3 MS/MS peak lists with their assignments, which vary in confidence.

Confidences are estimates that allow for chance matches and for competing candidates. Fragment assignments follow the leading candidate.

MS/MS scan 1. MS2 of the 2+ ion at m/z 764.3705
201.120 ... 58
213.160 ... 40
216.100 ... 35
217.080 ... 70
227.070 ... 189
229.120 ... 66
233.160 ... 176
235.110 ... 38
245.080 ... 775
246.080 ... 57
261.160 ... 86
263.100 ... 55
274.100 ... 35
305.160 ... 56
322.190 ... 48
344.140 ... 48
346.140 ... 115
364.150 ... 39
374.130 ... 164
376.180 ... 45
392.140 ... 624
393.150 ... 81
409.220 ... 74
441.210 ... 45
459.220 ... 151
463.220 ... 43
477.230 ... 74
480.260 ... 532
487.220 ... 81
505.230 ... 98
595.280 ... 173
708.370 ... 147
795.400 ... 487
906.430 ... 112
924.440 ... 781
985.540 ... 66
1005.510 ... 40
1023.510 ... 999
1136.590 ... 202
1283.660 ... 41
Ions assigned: no assignments
Assignment: no peptide assigned
Measured neutral mass: 1526.726 Da

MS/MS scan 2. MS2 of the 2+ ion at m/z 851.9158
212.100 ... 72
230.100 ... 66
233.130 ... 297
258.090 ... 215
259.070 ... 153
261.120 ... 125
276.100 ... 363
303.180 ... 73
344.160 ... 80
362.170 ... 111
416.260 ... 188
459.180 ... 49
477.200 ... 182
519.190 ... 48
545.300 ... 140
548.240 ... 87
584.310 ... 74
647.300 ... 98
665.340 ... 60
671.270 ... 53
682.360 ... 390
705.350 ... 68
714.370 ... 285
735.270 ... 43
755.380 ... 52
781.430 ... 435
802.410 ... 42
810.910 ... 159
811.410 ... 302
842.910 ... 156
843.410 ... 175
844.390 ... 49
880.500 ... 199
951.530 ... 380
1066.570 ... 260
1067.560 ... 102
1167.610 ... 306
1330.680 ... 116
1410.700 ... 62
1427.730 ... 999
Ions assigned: no assignments
Assignment: none found
Measured neutral mass: 1701.817 Da

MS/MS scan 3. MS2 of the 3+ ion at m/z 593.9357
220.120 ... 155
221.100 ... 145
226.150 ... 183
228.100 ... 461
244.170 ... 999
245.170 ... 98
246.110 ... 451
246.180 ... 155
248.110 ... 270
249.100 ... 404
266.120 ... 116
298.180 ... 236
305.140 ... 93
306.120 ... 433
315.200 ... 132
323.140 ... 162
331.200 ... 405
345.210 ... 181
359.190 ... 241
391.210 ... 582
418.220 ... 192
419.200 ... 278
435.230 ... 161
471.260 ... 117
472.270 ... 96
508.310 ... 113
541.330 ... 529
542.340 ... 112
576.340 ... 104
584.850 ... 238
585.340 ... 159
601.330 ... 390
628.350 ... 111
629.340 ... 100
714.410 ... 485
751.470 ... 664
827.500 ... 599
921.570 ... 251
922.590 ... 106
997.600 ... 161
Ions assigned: no assignments
Assignment: unidentified
Measured neutral mass: 1778.785 Da

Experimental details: The sample is from Rattus norvegicus. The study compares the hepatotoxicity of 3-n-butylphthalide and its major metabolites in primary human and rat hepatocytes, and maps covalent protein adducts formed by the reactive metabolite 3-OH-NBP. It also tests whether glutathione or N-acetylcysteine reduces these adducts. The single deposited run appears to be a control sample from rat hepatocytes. Primary rat hepatocyte proteins digested and analysed by LC-MS/MS on a Q Exactive HF-X to identify 3-OH-NBP-modified Cys, Lys and Ser sites. Enzyme used for proteolysis: trypsin. Instrument | Q Exactive HF-X.